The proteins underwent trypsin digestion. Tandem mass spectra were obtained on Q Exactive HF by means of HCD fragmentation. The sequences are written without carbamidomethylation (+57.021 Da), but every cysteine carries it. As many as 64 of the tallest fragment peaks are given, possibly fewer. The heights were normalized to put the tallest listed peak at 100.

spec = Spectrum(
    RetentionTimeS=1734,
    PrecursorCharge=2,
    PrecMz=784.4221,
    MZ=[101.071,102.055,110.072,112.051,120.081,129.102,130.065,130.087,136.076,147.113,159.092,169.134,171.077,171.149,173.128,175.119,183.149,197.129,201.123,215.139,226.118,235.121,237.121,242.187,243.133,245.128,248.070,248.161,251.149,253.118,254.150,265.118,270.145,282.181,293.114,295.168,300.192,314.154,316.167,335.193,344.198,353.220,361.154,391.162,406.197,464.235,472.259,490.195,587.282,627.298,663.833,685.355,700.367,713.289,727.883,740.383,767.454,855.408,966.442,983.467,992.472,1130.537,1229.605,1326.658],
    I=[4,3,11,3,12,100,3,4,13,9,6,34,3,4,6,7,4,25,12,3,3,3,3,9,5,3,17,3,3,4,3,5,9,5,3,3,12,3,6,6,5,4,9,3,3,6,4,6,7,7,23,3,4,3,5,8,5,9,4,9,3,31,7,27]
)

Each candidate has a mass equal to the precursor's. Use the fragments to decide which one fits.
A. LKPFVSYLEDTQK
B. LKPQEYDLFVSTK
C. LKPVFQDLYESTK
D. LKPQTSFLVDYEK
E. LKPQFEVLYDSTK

Which one? C, LKPVFQDLYESTK.

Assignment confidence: 99%
Peak annotations: 101.07 imm. Q | 102.06 imm. E | 120.08 imm. F | 129.10 y1-H2O | 130.09 y1-NH3 | 136.08 imm. Y | 147.11 y1 | 242.19 b2 | 248.16 y2 | 335.19 y3 | 344.20 int(PVF) | 391.16 int(FQD) | 406.20 int(LYE) | 464.24 y4 | 472.26 int(PVFQ) | 587.28 int(PVFQD) | 627.30 y5 | 663.83 y11++ | 700.37 int(PVFQDL) | 727.88 y12++ | 740.38 y6 | 855.41 y7 | 966.44 y8-NH3 | 983.47 y8 | 1130.54 y9 | 1229.61 y10 | 1326.66 y11